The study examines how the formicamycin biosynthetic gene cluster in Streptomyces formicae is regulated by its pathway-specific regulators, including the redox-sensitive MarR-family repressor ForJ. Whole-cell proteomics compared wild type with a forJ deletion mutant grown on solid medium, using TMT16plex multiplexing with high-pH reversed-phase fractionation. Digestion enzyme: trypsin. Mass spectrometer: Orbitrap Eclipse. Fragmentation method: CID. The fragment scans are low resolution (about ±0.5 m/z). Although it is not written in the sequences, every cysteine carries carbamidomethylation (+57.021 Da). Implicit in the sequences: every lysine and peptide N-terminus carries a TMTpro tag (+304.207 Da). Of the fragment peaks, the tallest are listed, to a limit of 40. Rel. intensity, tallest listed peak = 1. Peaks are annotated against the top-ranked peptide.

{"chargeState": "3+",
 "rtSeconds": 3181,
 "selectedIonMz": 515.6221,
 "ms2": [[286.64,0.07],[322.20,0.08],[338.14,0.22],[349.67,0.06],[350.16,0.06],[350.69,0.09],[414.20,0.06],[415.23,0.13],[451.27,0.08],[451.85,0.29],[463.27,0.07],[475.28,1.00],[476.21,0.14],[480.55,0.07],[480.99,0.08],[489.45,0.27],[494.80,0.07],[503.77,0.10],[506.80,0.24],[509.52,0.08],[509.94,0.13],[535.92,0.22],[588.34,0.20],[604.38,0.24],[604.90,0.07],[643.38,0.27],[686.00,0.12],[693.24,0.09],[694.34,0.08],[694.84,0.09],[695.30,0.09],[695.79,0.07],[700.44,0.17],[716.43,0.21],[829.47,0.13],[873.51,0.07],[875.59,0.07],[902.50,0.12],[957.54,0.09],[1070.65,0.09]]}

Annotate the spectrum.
{"y2 +YR": 338.14, "y3 +H": 475.28, "y4 +I": 588.34, "y5 +Q": 716.43, "y7 +GE": 902.50, "y7^2": 451.85, "b4": 643.38, "b4^2": 322.20, "b5 +G": 700.44, "b5^2": 350.69, "b6 +E": 829.47, "b6^2": 415.23, "b7 +Q": 957.54, "b8 +I": 1070.65, "b9^2 +H": 604.38, "b10^2 +Y": 686.00, "y5-H2O^2": 349.67, "y6-H2O^2": 414.20, "y9^2 or b8^2": 535.92, "precursor-H2O^3": 509.94, "y3 iso1": 476.21}

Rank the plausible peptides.
GLPAGEQIHYR
Confidence: 0.99

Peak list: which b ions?
b4, b5, b6, b7, b8, b9 and b10.

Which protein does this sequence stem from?
Putative secreted alkaline phosphatase (KY5_0421, A0A291Q135), residues 107 to 117 (shared; other genes: 1).

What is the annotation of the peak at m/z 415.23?
Peak at m/z 415.23, assigned b6^2: the first 6 residues (GLPAGE), charge 2+.

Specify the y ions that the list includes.
y2, y3, y4, y5 and y7.